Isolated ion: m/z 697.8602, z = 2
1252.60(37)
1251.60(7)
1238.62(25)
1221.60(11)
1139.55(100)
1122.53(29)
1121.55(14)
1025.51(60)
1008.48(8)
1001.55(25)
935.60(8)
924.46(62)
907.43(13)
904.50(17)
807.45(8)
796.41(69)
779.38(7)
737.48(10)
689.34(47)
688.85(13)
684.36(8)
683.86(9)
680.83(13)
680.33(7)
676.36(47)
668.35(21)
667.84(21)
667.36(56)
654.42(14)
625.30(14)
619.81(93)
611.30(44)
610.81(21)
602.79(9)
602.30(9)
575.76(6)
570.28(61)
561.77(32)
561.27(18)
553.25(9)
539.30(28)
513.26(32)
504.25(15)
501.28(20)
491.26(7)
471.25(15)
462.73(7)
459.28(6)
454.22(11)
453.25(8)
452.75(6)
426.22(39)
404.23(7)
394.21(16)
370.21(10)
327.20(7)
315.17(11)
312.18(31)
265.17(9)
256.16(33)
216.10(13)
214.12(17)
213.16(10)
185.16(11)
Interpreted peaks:
312.18 y2 +HR
426.22 y3 +N
539.30 y4 +L
667.36 y5 +Q
796.41 y6 +E
924.46 y7 +Q
462.73 y7^2
1025.51 y8 +T
513.26 y8^2
1139.55 y9 +N
570.28 y9^2
1238.62 y10 +V
619.81 y10^2
256.16 b2 +[Carbamyl]-IV
370.21 b3 +N
471.25 b4 +T
610.81 b10^2
779.38 y6-NH3
907.43 y7-NH3
1008.48 y8-NH3
504.25 y8-H2O^2
1121.55 y9-H2O
1122.53 y9-NH3
561.27 y9-H2O^2
561.77 y9-NH3^2
1221.60 y10-NH3
611.30 y10-NH3^2
453.25 b4-H2O
454.22 b4-NH3
688.85 parent-H2O^2
689.34 parent-NH3^2
214.12 VN internal
216.10 NT internal
315.17 VNT internal
Shortlist:
#1 [Carbamyl]-IVNTQEQLNHR 99%
Modified residues: carbamylation on the N-terminus; Matched intensity: 73%; Cleavages seen: 10 of 10; Source protein: Spectrin beta chain, non-erythrocytic 2 (SPTBN2, O15020)

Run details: The sample was taken from Homo sapiens. Sample conditions: strain: BT-474; material: cultured breast cancer cells; extract: full proteome, hydrophilic strong anion exchange fractionation; fraction: 4. The peptides result from digestion with trypsin. MS/MS fragmentation: HCD.